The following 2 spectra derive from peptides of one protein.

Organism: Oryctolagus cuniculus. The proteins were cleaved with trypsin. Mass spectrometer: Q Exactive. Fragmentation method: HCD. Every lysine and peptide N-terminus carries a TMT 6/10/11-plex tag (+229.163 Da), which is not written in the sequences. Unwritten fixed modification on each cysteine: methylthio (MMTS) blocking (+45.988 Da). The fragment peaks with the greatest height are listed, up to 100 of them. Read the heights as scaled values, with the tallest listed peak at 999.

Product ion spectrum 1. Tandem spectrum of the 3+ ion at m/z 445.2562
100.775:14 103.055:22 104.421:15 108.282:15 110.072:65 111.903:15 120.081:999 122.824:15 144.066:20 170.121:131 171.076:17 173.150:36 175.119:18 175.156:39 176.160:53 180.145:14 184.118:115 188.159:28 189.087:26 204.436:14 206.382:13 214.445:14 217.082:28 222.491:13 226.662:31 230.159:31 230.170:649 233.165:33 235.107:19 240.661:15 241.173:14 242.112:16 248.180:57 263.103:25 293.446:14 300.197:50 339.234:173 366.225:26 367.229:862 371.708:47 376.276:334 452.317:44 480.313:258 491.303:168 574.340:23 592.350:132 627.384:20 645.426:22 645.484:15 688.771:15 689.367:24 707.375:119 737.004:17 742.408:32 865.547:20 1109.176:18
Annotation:
imm(H): 110.072
imm(F): 120.081
b1++: 184.118
int(DT-CO): 189.087
int(DT): 217.082
whole tag: 230.170
int(FD-CO): 235.107
b2++: 240.661
int(FD): 263.103
a1: 339.234
b1: 367.229
b4++: 371.708
y1: 376.276
a2: 452.317
b2: 480.313
y2: 491.303
y3-H2O: 574.340
y3: 592.350
b3: 627.384
y4-H2O: 689.367
y4: 707.375
b4: 742.408
Sequences that fit:
1. HLFDTDK, 0.99

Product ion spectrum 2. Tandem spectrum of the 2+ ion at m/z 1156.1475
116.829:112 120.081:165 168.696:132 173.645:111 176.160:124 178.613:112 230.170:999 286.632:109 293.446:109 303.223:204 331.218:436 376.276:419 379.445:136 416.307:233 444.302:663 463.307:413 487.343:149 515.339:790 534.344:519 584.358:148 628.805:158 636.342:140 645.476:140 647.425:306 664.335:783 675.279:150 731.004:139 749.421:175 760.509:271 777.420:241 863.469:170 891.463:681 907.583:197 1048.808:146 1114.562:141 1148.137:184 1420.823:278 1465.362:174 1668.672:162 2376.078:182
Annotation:
imm(F): 120.081
whole tag: 230.170
a1: 303.223
b1: 331.218
y1: 376.276
a2: 416.307
b2: 444.302
y2: 463.307
a3: 487.343
b3: 515.339
y3: 534.344
a4: 636.342
y4: 647.425
b4: 664.335
a5: 749.421
y5: 760.509
b5: 777.420
a6: 863.469
b6: 891.463
y6: 907.583
y11: 1420.823
Sequences that fit:
1. TLACLNPESSLFIIASK, 0.99

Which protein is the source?
Glucose-6-phosphate isomerase (GPI, Q9N1E2).

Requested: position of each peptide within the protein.
HLFDTDK (28-34), TLACLNPESSLFIIASK (195-211).

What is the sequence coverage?
Of 558 residues, they cover 24 (4%).